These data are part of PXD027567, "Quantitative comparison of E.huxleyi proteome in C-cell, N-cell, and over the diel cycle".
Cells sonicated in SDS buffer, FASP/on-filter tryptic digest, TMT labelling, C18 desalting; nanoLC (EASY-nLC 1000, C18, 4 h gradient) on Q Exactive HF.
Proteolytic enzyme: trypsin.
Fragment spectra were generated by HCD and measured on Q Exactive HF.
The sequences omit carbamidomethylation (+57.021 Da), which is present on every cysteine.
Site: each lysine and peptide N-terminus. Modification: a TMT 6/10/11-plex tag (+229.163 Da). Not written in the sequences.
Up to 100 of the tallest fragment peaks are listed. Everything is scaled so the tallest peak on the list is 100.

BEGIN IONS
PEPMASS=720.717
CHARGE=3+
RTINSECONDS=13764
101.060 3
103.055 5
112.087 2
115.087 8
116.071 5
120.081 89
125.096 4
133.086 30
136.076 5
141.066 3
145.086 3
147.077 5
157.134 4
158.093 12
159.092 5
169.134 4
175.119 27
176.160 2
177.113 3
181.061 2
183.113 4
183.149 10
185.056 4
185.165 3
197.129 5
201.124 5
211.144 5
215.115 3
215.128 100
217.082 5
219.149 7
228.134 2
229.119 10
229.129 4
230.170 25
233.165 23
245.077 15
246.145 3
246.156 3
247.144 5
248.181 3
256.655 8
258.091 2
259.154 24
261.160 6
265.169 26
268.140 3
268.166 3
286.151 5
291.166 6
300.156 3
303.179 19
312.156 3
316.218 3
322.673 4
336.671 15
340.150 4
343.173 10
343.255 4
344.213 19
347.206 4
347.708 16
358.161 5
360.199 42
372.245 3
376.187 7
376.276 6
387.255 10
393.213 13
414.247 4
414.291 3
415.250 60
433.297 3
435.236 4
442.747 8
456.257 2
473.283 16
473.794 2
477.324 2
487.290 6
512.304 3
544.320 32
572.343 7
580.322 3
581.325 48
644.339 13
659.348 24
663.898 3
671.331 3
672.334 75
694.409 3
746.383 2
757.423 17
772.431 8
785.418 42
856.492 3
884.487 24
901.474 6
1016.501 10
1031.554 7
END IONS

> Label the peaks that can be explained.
[(175.119, "y1 +R"), (246.156, "y2 +A"), (303.179, "y3 +G"), (360.199, "y4 +G"), (473.283, "y5 +I"), (544.320, "y6 +A"), (659.348, "y7 +D"), (772.431, "y8 +I"), (901.474, "y9 +E"), (1016.501, "y10 +D"), (344.213, "b1 +N"), (415.250, "b2 +A"), (512.304, "b3 +P"), (672.334, "b4 +C"), (785.418, "b5 +I"), (884.487, "b6 +V"), (1031.554, "b7 +F"), (158.093, "y1-NH3"), (229.129, "y2-NH3"), (286.151, "y3-NH3"), (343.173, "y4-NH3"), (456.257, "y5-NH3"), (316.218, "a1"), (387.255, "a2"), (644.339, "a4"), (757.423, "a5"), (856.492, "a6"), (201.124, "internal ID-CO"), (217.082, "internal DE-CO"), (219.149, "internal VF-CO"), (228.134, "internal IGG"), (229.119, "internal ID"), (233.165, "internal FI-CO"), (245.077, "internal DE"), (247.144, "internal VF"), (258.091, "internal PC"), (261.160, "internal FI"), (300.156, "internal IDA"), (340.150, "internal IDE-H2O"), (358.161, "internal IDE"), (376.187, "internal FID"), (112.087, "immonium R-NH3"), (120.081, "immonium F"), (230.170, "tag ion")]

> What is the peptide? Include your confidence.
#1 NAPCIVFIDEIDAIGGAR (confident, 99%)